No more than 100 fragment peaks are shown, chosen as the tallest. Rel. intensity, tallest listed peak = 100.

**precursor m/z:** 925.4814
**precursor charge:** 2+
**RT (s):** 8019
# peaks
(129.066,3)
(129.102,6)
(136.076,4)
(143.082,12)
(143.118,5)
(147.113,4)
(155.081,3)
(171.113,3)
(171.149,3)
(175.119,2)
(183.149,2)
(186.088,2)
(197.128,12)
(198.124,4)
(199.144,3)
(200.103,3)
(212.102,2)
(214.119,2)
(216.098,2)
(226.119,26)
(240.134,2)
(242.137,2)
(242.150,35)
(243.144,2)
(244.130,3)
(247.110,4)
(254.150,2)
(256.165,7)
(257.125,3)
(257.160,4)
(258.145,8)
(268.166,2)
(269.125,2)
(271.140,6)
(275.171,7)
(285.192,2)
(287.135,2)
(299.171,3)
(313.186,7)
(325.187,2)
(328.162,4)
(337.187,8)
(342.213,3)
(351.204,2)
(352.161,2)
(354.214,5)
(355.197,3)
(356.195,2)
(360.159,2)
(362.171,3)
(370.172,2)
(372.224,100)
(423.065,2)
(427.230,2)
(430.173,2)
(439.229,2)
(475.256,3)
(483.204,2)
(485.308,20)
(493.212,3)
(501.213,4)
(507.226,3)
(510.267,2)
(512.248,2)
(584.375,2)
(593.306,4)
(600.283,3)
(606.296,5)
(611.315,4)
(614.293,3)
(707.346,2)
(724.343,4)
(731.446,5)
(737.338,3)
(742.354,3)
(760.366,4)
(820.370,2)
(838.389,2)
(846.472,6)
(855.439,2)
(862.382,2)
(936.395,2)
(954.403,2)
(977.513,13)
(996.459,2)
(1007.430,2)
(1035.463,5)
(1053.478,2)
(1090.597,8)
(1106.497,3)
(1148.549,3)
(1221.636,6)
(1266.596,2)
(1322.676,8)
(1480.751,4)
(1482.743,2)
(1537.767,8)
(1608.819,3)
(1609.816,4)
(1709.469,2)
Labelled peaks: {"AG internal": 129.066, "y1-H2O": 129.102, "b2": 143.082, "AV-CO internal": 143.118, "y1": 147.113, "AV internal": 171.113, "AGG internal": 186.088, "PQ-CO internal": 198.124, "GGT internal": 216.098, "PQ internal": 226.119, "b3": 242.150, "y2-H2O": 257.160, "y2-NH3": 258.145, "y2": 275.171, "a4": 285.192, "AGGT internal": 287.135, "AVAG internal": 299.171, "b4": 313.186, "y3-H2O": 354.214, "y3-NH3": 355.197, "IMD internal": 360.159, "DFV internal": 362.171, "y3": 372.224, "b6": 427.230, "DFVI internal": 475.256, "y4": 485.308, "MDFV internal": 493.212, "IMDF internal": 507.226, "b7-H2O": 510.267, "y5": 584.375, "y6": 731.446, "b9-H2O": 742.354, "b9": 760.366, "y7": 846.472, "b10-H2O": 855.439, "y8": 977.513, "y9": 1090.597, "y10": 1221.636, "b13": 1266.596, "y11": 1322.676, "y13": 1480.751, "y14": 1537.767, "y15": 1608.819, "y15 isotope": 1609.816}
Matches:
  AAVAGGTTMIMDFVIPQK (confident)
Precursor error: +0.3 ppm | Matched intensity: 68% | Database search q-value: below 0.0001 | Observed mass: 1848.948 Da

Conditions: The sample was obtained from Dicentrarchus labrax. Sample conditions: material: liver; time: 85 days of feeding. Digestion: trypsin. Measurements were performed with Q Exactive as the instrument.